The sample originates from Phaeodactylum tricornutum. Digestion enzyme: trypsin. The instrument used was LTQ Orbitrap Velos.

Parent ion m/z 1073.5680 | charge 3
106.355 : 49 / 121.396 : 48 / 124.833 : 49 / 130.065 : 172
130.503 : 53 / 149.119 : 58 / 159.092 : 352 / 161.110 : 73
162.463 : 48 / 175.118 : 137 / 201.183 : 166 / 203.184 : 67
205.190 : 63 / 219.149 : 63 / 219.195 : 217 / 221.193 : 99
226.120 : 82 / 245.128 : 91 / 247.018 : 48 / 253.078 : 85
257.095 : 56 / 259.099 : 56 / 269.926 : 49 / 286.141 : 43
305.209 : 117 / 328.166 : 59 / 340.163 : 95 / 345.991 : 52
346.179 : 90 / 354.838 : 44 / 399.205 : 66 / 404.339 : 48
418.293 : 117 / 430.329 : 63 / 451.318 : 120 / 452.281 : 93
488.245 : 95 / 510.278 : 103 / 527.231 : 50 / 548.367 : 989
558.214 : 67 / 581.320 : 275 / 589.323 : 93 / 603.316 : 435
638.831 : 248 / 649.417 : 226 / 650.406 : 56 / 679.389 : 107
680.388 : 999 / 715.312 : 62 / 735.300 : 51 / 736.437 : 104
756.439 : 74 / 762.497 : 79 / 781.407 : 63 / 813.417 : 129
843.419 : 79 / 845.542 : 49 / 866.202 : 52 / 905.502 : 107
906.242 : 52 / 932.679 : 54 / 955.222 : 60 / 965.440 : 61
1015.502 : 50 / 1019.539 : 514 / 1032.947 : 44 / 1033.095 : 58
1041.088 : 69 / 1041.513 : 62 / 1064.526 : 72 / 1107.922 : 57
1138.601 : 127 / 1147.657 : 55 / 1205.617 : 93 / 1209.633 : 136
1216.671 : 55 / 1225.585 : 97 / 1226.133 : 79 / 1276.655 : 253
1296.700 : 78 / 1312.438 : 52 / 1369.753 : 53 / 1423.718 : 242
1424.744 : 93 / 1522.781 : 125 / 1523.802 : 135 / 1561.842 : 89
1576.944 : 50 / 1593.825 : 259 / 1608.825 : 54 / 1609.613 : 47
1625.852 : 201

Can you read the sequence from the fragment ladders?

The uncharged mass of the precursor at m/z 1073.5680 (3+) is 3217.682 Da.

Here is the y series, read from the C-terminus and starting from water plus a proton (19.018):
y1 451.318: +432.300 = K(+304.21)
y2 548.367: +97.049 = P
y3 649.417: +101.050 = T
y4 762.497: +113.080 = L/I
y? 1138.601: +376.104 = an unresolved gap
y? 1209.633: +71.032 = A
y? 1625.852: +416.219 = an unresolved gap
Taking the last y ion from MH+ leaves 1592.84 = an unresolved gap

Stepping through the b ions from the N-terminus, beginning from a proton (1.007):
b1 452.281: +451.274 = F with the terminal +304.21
b2 581.320: +129.039 = E
b3 680.388: +99.068 = V
b5 905.502: +225.114 = a gap consistent with P + Q
b6 1019.539: +114.037 = N
b7 1205.617: +186.078 = W
b8 1276.655: +71.038 = A
b9 1423.718: +147.063 = F
b10 1522.781: +99.063 = V
b11 1593.825: +71.044 = A

From these steps alone: (+304.21)-FEV<225.114>NWAFVA<416.219>A<376.104>LTPK(+304.21). I and L are not distinguished.

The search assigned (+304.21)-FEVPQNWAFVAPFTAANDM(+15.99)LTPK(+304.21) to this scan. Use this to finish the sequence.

PQ accounts for the 225.114 gap (calc. 225.111).
PFTA accounts for the 416.219 gap (calc. 416.206).
NDM(+15.99) accounts for the 376.104 gap (calc. 376.105).
Calculated mass 3217.673 Da; observed 3217.682 Da.

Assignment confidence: 99%
Peak assignments: y1 451.318; y2 548.367; y3 649.417; y4 762.497; y7 1138.601; y8 1209.633; y12 1625.852; y12^2 813.417; b1 452.281; b2 581.320; b3 680.388; b5 905.502; b6 1019.539; b7 1205.617; b8 1276.655; b9 1423.718; b10 1522.781; b11 1593.825; y9-CH4SO 1216.671; y12-CH4SO 1561.842; y12-NH3 1608.825; int. PF 245.128; int. PFTAA 488.245; Imm-W 159.092; whole tag 305.209